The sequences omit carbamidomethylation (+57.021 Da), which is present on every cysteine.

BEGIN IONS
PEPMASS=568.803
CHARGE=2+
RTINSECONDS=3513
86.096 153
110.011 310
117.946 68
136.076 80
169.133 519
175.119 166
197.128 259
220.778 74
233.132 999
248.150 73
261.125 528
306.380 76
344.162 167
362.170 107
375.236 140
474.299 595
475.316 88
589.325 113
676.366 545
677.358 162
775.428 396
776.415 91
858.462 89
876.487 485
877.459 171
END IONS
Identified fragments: y1 at 175.119; y3 at 375.236; y4 at 474.299; y5 at 589.325; y6 at 676.366; y7 at 775.428; y8 at 876.487; b2 at 261.125; b3 at 362.170; y8-H2O at 858.462; b2-CH4SO at 197.128; b3-H2O at 344.162; a2 at 233.132; Imm-L/I at 86.096
Potential peptides:
1. M(+15.99)LTVSDVSLR | very strong
Modifications: oxidation on M1
Formula: C47H85N13O17S
Share of listed intensity explained: 73%
Backbone bonds with an ion: 7 of 9
Residues the ladder does not order: M1-L2, S8-L9

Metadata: Organisms in this study: Streptococcus pneumoniae TIGR4 and Streptococcus pneumoniae D39. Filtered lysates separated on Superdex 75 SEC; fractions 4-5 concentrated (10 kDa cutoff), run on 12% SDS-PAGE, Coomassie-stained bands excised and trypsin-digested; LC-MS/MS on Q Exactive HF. Digestion enzyme: trypsin. Data acquired on Q Exactive HF.